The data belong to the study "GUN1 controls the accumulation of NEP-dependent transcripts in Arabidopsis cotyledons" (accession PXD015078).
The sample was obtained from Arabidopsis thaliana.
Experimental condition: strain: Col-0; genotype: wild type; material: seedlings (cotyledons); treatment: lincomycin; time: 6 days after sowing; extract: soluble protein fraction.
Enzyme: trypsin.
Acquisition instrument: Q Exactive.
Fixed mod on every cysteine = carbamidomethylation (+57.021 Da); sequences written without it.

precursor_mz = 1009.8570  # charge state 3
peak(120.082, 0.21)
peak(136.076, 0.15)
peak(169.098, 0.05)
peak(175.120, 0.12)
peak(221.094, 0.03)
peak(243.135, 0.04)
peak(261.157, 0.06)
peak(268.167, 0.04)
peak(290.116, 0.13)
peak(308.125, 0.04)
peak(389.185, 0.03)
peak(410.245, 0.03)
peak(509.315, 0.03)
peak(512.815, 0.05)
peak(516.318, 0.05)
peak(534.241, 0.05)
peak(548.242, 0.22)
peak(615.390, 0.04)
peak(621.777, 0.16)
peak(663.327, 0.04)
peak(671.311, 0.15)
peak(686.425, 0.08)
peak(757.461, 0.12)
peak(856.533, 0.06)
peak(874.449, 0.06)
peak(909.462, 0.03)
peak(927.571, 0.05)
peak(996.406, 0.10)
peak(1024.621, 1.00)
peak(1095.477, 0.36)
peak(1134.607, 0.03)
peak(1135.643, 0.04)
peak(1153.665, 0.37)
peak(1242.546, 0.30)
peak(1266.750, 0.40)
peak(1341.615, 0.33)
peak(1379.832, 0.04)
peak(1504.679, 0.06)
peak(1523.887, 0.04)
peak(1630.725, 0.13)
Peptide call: (ac)-TSSDPQSHNVFVYGSILEPAVAAVILDR (99%)
Modifications: acetylation on the N-terminus
Error: +4.7 ppm
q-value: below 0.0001
Neutral mass: 3026.549 Da
Assigned peaks:
peak(120.082, 0.21) Imm-F
peak(136.076, 0.15) Imm-Y
peak(169.098, 0.05) internal PA
peak(175.120, 0.12) y1
peak(221.094, 0.03) internal YG
peak(243.135, 0.04) internal LE
peak(261.157, 0.06) unassigned
peak(268.167, 0.04) internal PAV
peak(290.116, 0.13) internal YGS-H2O
peak(308.125, 0.04) internal YGS
peak(389.185, 0.03) unassigned
peak(410.245, 0.03) internal PAVAA
peak(509.315, 0.03) internal PAVAAV
peak(512.815, 0.05) y10 2+
peak(516.318, 0.05) y4
peak(534.241, 0.05) unassigned
peak(548.242, 0.22) b10 2+
peak(615.390, 0.04) y5
peak(621.777, 0.16) b11 2+
peak(663.327, 0.04) internal PQSHNV
peak(671.311, 0.15) b12 2+
peak(686.425, 0.08) y6
peak(757.461, 0.12) y7
peak(856.533, 0.06) y8
peak(874.449, 0.06) unassigned
peak(909.462, 0.03) unassigned
peak(927.571, 0.05) y9
peak(996.406, 0.10) b9
peak(1024.621, 1.00) y10
peak(1095.477, 0.36) b10
peak(1134.607, 0.03) unassigned
peak(1135.643, 0.04) unassigned
peak(1153.665, 0.37) y11
peak(1242.546, 0.30) b11
peak(1266.750, 0.40) y12
peak(1341.615, 0.33) b12
peak(1379.832, 0.04) y13
peak(1504.679, 0.06) b13
peak(1523.887, 0.04) y15
peak(1630.725, 0.13) b15-H2O